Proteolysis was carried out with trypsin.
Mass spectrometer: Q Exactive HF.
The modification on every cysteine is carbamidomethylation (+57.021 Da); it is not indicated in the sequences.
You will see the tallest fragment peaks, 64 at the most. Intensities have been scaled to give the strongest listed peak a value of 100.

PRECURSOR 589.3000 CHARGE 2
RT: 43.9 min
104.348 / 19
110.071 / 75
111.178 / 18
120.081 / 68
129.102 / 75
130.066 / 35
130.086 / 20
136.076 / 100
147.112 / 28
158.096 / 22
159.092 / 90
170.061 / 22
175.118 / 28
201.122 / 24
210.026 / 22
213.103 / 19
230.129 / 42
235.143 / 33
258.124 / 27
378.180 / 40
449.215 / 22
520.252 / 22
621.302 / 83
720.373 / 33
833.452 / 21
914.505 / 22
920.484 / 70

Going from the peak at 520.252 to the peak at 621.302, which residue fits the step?
The peaks are 101.050 apart, matching threonine (T) with residue mass 101.048.

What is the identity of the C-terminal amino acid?
K = lysine.

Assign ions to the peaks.
129.102,y1-H2O
130.086,y1-NH3
147.112,y1
159.092,W immonium
201.122,y2-NH3
230.129,a2
258.124,b2
378.180,y3
449.215,y4
520.252,y5
621.302,y6
720.373,y7
833.452,y8
920.484,y9

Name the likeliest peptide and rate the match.
* WASLVTAACAK, firm

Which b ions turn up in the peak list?
b2.

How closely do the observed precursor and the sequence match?
Theoretical m/z 589.3053; mass error -9.1 ppm.